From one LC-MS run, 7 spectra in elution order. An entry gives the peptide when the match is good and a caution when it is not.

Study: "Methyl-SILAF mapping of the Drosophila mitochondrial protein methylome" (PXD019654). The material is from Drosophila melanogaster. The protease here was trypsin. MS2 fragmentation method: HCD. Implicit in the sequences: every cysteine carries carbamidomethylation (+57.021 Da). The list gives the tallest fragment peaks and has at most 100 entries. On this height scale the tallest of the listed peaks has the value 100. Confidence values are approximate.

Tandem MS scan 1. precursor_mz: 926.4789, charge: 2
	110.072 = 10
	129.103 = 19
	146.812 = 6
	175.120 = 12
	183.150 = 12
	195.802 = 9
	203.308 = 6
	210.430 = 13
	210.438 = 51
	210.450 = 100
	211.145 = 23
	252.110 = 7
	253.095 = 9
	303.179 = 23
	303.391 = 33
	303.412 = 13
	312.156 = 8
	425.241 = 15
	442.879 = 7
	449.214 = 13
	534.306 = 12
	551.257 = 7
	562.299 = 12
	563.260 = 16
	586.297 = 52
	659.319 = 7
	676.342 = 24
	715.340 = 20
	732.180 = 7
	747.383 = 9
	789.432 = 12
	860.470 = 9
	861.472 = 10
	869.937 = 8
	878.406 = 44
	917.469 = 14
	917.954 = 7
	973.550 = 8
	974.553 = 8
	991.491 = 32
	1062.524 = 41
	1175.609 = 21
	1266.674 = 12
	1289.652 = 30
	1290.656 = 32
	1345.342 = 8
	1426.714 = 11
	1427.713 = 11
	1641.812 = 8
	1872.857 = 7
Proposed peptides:
* IPVDHNLALYEGPEQR at M+1, 0.99
Elemental formula: C82H127N23O26
Residues the ladder does not order: I1-P2, V3-D4, G12-E14
Peak identities: 175.120 y1; 303.179 y2; 586.297 y5; 715.340 y6; 878.406 y7; 991.491 y8; 1062.524 y9; 1175.609 y10; 1289.652 y11; 1426.714 y12; 211.145 b2; 425.241 b4; 562.299 b5; 676.342 b6; 789.432 b7; 860.470 b8; 973.550 b9; 659.319 b6-NH3; 183.150 a2; 534.306 a5; 917.469 p-NH3^2; 252.110 int(HN); 253.095 int(DH); 312.156 int(PVD); 449.214 int(PVDH); 563.260 int(PVDHN); 110.072 immonium H; 861.472 b8+i; 974.553 b9+i; 1290.656 y11+i; 1427.713 y12+i

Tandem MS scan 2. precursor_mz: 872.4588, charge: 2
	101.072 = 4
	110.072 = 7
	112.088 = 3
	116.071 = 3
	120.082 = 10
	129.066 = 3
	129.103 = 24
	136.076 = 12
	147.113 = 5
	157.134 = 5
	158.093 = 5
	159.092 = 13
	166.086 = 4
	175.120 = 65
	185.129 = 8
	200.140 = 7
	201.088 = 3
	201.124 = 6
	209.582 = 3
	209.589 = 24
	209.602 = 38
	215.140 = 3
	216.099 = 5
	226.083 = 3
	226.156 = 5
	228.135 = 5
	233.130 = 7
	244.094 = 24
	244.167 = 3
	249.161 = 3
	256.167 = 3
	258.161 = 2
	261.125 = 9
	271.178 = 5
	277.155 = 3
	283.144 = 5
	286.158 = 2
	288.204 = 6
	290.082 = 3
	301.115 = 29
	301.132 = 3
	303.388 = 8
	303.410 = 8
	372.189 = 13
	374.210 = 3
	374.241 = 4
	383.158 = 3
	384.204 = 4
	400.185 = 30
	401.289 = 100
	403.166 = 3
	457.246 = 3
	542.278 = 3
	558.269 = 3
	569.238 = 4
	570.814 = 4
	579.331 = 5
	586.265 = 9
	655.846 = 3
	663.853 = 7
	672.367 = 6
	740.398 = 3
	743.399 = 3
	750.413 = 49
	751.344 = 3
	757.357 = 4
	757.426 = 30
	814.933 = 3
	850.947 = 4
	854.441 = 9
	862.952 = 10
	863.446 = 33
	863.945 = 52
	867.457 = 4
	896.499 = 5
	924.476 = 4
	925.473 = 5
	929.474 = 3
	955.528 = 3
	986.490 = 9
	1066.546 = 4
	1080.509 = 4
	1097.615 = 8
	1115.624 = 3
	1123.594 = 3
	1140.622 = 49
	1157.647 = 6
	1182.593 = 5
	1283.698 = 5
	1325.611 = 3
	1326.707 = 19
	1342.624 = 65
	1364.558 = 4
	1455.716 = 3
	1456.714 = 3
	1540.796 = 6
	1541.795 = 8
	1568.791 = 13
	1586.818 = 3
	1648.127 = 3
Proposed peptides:
* NEGVWPFRPGSDILR at M+1, 0.99
Elemental formula: C79H119N23O22
Residues the ladder does not order: P6-R8, G10-D12
Peak identities: 175.120 y1; 288.204 y2; 401.289 y3; 757.426 y7; 1157.647 y10; 579.331 y10^2; 672.367 y11^2; 750.413 y13^2; 814.933 y14^2; 244.094 b2; 301.115 b3; 400.185 b4; 586.265 b5; 986.490 b8; 542.278 b9^2; 1342.624 b12; 1455.716 b13; 1568.791 b14; 158.093 y1-NH3; 271.178 y2-NH3; 740.398 y7-NH3; 896.499 y8-NH3; 1140.622 y10-NH3; 570.814 y10-NH3^2; 1326.707 y11-NH3; 663.853 y11-NH3^2; 226.083 b2-H2O; 383.158 b4-NH3; 569.238 b5-NH3; 216.099 a2; 372.189 a4; 558.269 a5; 1540.796 a14; 862.952 p-H2O^2; 863.446 p-NH3^2; 258.161 int(VW-CO); 286.158 int(VW); 112.088 immonium R-NH3; 120.082 immonium F; 159.092 immonium W; 863.945 p-NH3^2+i; 1456.714 b13+i; 1541.795 a14+i

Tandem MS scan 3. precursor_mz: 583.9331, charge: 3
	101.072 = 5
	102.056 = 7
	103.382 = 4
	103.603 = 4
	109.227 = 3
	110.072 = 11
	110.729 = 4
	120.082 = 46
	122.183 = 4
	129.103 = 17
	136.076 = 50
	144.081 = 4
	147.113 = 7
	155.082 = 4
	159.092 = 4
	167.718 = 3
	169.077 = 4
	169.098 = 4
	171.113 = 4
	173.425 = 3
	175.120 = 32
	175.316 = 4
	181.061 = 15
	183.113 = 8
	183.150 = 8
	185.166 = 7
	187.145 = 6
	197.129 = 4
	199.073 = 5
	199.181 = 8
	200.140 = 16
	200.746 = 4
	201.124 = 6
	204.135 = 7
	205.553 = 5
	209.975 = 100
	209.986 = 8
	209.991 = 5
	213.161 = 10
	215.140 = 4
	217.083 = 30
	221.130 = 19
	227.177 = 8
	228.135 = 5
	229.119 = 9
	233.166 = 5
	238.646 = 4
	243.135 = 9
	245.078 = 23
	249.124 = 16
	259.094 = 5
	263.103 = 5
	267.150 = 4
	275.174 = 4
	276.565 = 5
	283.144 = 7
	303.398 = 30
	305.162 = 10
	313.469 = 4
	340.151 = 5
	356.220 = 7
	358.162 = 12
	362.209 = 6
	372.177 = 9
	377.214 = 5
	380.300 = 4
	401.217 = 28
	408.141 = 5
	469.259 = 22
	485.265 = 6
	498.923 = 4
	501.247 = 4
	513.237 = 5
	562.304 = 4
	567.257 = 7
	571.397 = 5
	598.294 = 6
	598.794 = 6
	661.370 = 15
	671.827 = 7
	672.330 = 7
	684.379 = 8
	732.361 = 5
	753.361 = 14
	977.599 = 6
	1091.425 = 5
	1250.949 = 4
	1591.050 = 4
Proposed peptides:
* DEYFPQASEFLPER + a sodium ion in place of a proton (+21.982 Da) (site open), 0.40
Peak identities: 175.120 y1; 401.217 y3; 661.370 y5; 598.294 y10^2; 671.827 y11^2; 753.361 y12^2; 245.078 b2; 408.141 b3; 217.083 a2; 101.072 immonium Q; 102.056 immonium E; 120.082 immonium F; 136.076 immonium Y; 598.794 y10^2+i; 672.330 y11^2+i

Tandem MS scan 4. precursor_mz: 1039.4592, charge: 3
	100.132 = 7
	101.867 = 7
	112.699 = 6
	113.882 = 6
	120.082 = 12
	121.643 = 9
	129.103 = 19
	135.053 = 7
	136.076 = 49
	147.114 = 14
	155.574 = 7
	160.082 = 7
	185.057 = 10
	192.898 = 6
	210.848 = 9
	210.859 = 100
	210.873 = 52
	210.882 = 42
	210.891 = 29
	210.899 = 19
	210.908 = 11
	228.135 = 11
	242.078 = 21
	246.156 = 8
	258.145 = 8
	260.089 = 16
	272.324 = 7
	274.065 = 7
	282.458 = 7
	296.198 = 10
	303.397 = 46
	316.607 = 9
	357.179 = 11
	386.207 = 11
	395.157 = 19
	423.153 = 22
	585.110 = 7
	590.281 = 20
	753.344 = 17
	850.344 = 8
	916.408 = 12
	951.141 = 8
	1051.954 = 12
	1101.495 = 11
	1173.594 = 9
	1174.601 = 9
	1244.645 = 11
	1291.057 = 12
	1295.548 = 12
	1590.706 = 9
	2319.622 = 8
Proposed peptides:
* DSGYLTYDVPFREYDYSEYYGQ[+0.9840]EQK, 0.65
* DSGYLTYDVPFREYDYSEYYGQEQ[+0.9840]K, 0.25
Peak identities under the best match: 147.114 y1; 590.281 y5; 753.344 y6; 916.408 y7; 1295.548 y10; 1051.954 y16^2; 1101.495 y17^2; 1291.057 y20^2; 260.089 b3; 423.153 b4; 129.103 y1-H2O; 258.145 y2-NH3; 386.207 y3-H2O; 185.057 b2-H2O; 242.078 b3-H2O; 395.157 a4; 120.082 immonium F; 136.076 immonium Y

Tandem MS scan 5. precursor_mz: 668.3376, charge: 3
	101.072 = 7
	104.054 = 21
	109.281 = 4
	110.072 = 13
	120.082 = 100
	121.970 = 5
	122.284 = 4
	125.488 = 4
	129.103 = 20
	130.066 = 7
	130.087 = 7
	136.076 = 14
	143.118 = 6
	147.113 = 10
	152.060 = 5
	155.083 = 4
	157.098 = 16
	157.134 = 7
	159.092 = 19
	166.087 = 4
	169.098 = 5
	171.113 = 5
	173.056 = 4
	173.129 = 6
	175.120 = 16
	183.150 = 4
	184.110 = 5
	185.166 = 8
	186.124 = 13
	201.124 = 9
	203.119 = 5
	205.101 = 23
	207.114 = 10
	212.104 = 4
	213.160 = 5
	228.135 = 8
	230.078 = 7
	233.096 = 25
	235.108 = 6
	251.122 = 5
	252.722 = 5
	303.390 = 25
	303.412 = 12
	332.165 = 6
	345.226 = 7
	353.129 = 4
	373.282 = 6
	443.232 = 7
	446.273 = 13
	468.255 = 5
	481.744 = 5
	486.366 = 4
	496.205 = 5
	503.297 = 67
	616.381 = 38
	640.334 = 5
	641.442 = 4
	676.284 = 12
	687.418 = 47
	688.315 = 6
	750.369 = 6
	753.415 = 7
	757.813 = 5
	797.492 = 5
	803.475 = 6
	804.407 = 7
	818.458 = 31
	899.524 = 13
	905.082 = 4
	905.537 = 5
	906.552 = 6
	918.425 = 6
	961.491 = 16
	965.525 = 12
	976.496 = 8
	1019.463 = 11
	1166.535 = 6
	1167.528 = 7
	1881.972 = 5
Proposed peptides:
* TMVQGGGTFGTFMAIGTGIR at M+1, 0.99
Elemental formula: C87H140N24O26S2
Residues the ladder does not order: T1-M2, Q4-T11, G18-I19
Peak identities: 175.120 y1; 345.226 y3; 446.273 y4; 503.297 y5; 616.381 y6; 687.418 y7; 818.458 y8; 965.525 y9; 233.096 b2; 332.165 b3; 918.425 b10-H2O; 1019.463 b11-H2O; 1166.535 b12-H2O; 1167.528 b12-NH3; 205.101 a2; 143.118 int(IG-CO); 171.113 int(IG); 228.135 int(VQ); 101.072 immonium Q; 104.054 immonium M; 120.082 immonium F

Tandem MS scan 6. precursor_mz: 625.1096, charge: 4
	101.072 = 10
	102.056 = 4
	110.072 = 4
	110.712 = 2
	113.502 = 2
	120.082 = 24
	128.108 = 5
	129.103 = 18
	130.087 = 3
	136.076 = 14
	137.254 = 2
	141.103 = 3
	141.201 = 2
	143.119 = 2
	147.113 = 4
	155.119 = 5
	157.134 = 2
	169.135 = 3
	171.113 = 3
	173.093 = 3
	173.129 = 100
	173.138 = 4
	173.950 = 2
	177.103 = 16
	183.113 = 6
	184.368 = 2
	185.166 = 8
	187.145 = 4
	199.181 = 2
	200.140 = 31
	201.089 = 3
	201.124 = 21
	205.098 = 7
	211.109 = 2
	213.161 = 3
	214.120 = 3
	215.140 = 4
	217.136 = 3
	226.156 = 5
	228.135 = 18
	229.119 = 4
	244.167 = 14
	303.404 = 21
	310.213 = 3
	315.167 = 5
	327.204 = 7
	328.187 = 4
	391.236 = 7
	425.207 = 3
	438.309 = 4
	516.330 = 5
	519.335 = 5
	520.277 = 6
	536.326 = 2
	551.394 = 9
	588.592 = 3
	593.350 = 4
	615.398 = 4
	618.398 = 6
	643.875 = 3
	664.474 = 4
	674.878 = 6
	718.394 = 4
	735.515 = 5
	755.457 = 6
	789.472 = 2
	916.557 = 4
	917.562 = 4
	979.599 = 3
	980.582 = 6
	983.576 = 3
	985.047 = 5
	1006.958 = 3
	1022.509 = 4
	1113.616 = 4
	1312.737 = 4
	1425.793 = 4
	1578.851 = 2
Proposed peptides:
* TVNLVDLADKLTVEEVHVKFPK at M+3, 0.99
Elemental formula: C114H188N28O34
Residues the ladder does not order: T1-V2, L4-K10, T12-E14, E15-V16
Peak identities: 147.113 y1; 244.167 y2; 391.236 y3; 519.335 y4; 618.398 y5; 755.457 y6; 983.576 y8; 1312.737 y11; 1425.793 y12; 201.124 b2; 315.167 b3; 129.103 y1-H2O; 130.087 y1-NH3; 226.156 y2-H2O; 183.113 b2-H2O; 173.129 a2; 327.204 int(VNL); 328.187 int(LVD); 102.056 immonium E; 110.072 immonium H; 120.082 immonium F

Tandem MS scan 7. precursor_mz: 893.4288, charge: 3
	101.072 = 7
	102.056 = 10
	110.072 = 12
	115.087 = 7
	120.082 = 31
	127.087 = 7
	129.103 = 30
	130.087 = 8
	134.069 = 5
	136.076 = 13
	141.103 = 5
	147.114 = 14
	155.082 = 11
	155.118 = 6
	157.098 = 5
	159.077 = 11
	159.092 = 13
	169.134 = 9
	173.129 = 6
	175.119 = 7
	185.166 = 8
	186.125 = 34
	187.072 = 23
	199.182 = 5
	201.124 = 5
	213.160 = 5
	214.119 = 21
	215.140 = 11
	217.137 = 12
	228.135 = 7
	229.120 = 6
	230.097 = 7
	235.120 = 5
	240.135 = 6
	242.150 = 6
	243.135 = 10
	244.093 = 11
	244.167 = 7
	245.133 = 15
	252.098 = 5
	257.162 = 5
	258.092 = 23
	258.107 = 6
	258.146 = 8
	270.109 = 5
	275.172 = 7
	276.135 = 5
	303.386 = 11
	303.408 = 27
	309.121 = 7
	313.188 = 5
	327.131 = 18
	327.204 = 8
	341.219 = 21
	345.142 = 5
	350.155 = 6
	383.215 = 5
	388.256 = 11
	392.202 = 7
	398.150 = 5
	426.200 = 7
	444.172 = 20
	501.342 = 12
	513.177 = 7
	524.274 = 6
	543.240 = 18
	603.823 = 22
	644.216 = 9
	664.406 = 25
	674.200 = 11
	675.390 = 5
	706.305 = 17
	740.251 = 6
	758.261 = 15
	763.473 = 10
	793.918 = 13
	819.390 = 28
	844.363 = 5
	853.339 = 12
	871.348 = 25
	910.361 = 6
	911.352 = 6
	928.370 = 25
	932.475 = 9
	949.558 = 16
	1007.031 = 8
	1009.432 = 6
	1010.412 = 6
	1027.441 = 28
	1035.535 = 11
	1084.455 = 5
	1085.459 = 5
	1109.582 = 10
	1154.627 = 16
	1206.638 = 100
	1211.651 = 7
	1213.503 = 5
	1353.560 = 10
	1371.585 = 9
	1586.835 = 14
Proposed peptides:
* EMHDMNIGVGEGTVPCWVYLLQK at M+2, 0.99
Elemental formula: C118H182N30O35S3
Residues the ladder does not order: E1-H3, G12-T13
Peak identities: 147.114 y1; 275.172 y2; 388.256 y3; 501.342 y4; 664.406 y5; 763.473 y6; 949.558 y7; 1109.582 y8; 1206.638 y9; 603.823 y9^2; 398.150 b3; 513.177 b4; 644.216 b5; 758.261 b6; 871.348 b7; 928.370 b8; 1027.441 b9; 1084.455 b10; 1213.503 b11; 1371.585 b13; 129.103 y1-H2O; 130.087 y1-NH3; 257.162 y2-H2O; 258.146 y2-NH3; 740.251 b6-H2O; 853.339 b7-H2O; 910.361 b8-H2O; 911.352 b8-NH3; 1009.432 b9-H2O; 1010.412 b9-NH3; 1353.560 b13-H2O; 102.056 a1; 214.119 int(GVG); 244.093 int(GEG); 327.204 int(IGVG); 345.142 int(GEGT); 444.172 int(PCW); 543.240 int(VPCW); 706.305 int(PCWVY); 819.390 int(PCWVYL); 101.072 immonium Q; 110.072 immonium H; 136.076 immonium Y; 159.092 immonium W; 1085.459 b10+i